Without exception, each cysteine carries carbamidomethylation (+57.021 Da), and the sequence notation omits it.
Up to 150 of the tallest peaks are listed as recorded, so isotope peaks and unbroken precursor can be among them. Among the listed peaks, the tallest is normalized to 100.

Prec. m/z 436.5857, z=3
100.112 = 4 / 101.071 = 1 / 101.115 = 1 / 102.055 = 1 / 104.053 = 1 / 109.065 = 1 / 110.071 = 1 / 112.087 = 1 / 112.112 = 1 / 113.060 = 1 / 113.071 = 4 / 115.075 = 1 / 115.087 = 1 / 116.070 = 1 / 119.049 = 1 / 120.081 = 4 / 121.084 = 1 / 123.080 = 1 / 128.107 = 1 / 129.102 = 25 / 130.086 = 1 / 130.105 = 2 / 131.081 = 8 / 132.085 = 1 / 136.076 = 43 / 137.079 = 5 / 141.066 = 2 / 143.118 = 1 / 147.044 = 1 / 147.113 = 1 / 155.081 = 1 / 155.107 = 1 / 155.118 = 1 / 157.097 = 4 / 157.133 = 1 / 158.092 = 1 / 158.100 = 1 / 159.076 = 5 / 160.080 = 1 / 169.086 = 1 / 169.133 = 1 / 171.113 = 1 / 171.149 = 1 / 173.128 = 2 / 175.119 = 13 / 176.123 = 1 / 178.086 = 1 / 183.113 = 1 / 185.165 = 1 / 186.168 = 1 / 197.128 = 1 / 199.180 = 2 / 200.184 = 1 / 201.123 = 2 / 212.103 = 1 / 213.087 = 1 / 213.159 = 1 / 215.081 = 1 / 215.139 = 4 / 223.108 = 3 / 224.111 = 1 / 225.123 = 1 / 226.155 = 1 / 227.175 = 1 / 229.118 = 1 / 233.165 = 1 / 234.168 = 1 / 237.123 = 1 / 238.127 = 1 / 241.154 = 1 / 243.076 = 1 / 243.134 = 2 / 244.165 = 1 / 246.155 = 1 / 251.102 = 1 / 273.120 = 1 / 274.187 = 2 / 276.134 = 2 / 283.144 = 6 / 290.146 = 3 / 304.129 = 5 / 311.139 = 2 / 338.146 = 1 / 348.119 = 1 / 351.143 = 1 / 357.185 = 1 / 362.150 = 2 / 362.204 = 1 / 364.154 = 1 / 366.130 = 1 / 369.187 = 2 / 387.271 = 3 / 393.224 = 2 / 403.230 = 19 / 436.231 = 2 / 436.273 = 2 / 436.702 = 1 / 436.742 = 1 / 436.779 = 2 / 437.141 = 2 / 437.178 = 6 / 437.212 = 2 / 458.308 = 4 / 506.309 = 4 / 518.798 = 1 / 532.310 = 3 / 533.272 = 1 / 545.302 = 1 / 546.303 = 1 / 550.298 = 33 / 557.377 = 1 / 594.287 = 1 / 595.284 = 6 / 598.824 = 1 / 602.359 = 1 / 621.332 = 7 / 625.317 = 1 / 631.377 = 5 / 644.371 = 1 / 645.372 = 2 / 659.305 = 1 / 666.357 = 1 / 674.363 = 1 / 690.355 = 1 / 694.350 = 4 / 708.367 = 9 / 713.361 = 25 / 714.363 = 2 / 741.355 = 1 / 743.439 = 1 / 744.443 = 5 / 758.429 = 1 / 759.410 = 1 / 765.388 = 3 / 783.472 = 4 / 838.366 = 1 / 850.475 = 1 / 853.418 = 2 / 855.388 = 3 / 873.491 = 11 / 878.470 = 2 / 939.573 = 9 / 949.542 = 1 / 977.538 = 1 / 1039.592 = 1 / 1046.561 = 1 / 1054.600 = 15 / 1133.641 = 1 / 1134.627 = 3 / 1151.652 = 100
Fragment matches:
175.12,y1
274.19,y2
387.27,y3
458.31,y4
557.38,y5
783.47,y7
939.57,y8
1054.60,y9
1151.65,y10
157.10,b2
158.09,y1-17
518.80,y9-18^2
1134.63,y10-17
129.10,a2
226.16,a3
143.12,int VA-28
169.13,int VP-28
171.11,int VA
185.17,int LV-28
197.13,int VP
201.12,int EV-28
213.09,int PD
213.16,int LV
229.12,int EV
369.19,int PDR
595.28,int PDRPE
694.35,int PDRPEV
102.06,E immonium
112.09,R-17 immonium
130.11,a2 isotope
158.10,b2 isotope
176.12,y1 isotope
186.17,int LV-28 isotope
Putative peptide: GVPDRPEVALVR (99%)
Modified residues: none; Chemical formula: C57H98N18O17; Precursor mass error: -0.4 ppm; Intensity explained: 40%; Bond coverage: 9 of 11; Stretches of unproven order: G1-V2, P6-E7

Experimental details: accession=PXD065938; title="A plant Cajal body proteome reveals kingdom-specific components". Species: Nicotiana benthamiana. The sample: material: leaf nuclear fractions and isolated Cajal bodies; extract: fluorescence-activated sorted nuclei and particles, crosslink reversed; method: label-free, Orbitrap Exploris 480, top20 HCD; pooled peak list. The protease here was trypsin. Fragment m/z values are singly charged equivalents where a charge could be assigned, and as recorded otherwise.